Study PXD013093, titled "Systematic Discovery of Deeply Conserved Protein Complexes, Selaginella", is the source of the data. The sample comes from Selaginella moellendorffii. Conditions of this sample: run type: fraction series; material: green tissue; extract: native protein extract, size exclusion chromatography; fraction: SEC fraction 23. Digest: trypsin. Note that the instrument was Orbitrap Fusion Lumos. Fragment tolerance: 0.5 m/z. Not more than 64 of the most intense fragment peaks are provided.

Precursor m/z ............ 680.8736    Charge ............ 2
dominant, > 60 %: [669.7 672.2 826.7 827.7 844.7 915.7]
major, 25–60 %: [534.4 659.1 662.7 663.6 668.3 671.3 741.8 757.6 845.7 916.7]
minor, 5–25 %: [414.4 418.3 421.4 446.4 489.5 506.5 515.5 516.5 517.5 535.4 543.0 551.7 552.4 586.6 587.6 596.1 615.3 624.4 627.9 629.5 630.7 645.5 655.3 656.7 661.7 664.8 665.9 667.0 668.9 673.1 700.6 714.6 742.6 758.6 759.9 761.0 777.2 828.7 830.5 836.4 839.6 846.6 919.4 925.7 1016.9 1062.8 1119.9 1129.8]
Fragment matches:
446.4	b5
489.5	a6
515.5	y5
517.5	b6
596.1	y13(2+)
624.4	y14(2+)
629.5	y6
630.7	y6 13C
672.2	p-H2O(2+)
700.6	y7
714.6	b9-H2O
757.6	y8
758.6	y8 13C
844.7	y9
845.7	y9 13C
915.7	y10
916.7	y10 13C
1062.8	y11
1119.9	y12
1129.8	b13
Proposed peptide: IGAGFASGANGLIGR (confidence 99%)
Formula: C59H97N19O18; Error: +5.0 ppm; Source protein: Glycosyltransferase (SELMODRAFT_128032, D8SYI6); Residues: 404-418; Protein's organism: Selaginella moellendorffii; Observed mass: 1359.733 Da